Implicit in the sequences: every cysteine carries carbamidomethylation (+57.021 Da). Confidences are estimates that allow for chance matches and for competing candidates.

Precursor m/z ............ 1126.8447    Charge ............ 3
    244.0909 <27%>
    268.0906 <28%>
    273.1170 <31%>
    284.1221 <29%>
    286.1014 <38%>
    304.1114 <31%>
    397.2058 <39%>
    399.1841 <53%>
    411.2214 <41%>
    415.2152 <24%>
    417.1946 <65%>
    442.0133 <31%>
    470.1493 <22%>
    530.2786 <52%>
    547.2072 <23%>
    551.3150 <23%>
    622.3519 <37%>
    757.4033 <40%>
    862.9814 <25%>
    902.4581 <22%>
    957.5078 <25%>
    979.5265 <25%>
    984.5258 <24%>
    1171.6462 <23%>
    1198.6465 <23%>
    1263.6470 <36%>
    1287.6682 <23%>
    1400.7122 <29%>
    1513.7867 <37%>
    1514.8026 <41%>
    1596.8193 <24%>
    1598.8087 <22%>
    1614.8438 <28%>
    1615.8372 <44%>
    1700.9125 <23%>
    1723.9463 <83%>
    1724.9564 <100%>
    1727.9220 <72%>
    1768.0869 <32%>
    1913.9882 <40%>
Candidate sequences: {"DSTLIMQLLRDNLTLWTSDQQDDEGGEGNN": "90%"}
Chemical formula: C139H220N40O56S
Theoretical neutral mass: 3377.5318 Da
Intensity explained: 50%
Protein match: Tyrosine 3-monooxygenase/tryptophan 5-monooxygenase activation protein gamma (YWHAG, A0A671TPX3)
Protein positions: 218-247
Protein's organism: Sparus aurata
Precursor neutral mass: 3377.512 Da
Residues whose order the peaks leave open: D1-T3, M6-L8, L9-R10, D11-N12, T17-E24, G25-N30
Matched peaks: 244.0909 is internal DQ | 286.1014 is b3-H2O | 304.1114 is b3 | 399.1841 is b4-H2O | 417.1946 is b4 | 530.2786 is b5 | 547.2072 is y6 | 757.4033 is b13++ | 902.4581 is b8 | 957.5078 is b16++ | 1171.6462 is b10 | 1400.7122 is b12 | 1513.7867 is b13 | 1514.8026 is b13 iso1 | 1596.8193 is b14-H2O | 1614.8438 is b14 | 1615.8372 is b14 iso1 | 1727.9220 is b15 | 1913.9882 is b16

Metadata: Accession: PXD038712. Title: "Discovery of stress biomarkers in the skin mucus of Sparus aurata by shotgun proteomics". The biological source of the sample is Sparus aurata. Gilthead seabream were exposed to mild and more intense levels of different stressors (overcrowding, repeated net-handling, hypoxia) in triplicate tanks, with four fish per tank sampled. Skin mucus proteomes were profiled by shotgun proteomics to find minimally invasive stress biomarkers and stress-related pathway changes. Experimental condition: material: skin mucus; treatment: hypoxia. The enzyme used for digestion was trypsin. MS used: Q Exactive.